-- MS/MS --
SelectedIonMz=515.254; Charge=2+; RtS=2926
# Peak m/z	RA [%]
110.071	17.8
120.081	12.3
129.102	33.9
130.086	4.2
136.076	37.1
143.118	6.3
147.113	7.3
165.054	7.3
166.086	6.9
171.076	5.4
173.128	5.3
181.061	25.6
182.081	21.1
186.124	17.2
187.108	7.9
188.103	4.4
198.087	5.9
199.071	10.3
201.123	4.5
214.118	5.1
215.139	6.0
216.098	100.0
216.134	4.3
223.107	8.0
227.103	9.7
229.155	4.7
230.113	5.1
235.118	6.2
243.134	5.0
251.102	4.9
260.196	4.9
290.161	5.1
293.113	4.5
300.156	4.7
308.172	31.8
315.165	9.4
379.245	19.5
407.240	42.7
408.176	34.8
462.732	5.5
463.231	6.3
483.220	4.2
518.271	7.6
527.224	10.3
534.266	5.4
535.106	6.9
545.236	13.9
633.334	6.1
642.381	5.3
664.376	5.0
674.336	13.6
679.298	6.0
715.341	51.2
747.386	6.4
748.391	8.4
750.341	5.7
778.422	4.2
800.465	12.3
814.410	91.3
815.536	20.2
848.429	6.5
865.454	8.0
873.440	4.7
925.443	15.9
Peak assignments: 182.081 -> y1, 408.176 -> y3, 545.236 -> y4, 715.341 -> y6, 814.410 -> y7, 216.098 -> b2, 315.165 -> b3, 848.429 -> b8, 293.113 -> y2-H2O, 527.224 -> y4-H2O, 925.443 -> y8-NH3, 462.732 -> y8-H2O 2+, 198.087 -> b2-H2O, 199.071 -> b2-NH3, 188.103 -> a2, 227.103 -> int(PE), 235.118 -> int(HP), 308.172 -> int(GLH), 407.240 -> int(VGLH), 110.071 -> imm(H), 136.076 -> imm(Y), 463.231 -> y8-H2O 2+ isotope
Candidate peptides:
* SQVGLHPEY - very strong, 99%
Cleavages seen: 5 of 8
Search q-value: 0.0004
Protein: Exostosin-2 (EXT2, Q93063)
Position in protein: 257-265

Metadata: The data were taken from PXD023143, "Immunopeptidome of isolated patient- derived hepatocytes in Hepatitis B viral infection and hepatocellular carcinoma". Organism of origin: Homo sapiens. HLA-I immunoprecipitation from isolated hepatocytes; peptides eluted with 0.15% TFA, 10 kDa filtered, C18/HLB desalted; nanoLC (50 cm C18, 2 h gradient) on Orbitrap Fusion Lumos, positive mode, DDA with HCD fragmentation. Recorded for this sample: extract: HLA-I bound peptides (immunoprecipitation). The peptides were not produced by a protease digestion step. The instrument was Orbitrap Fusion Lumos, and the fragmentation method was HCD.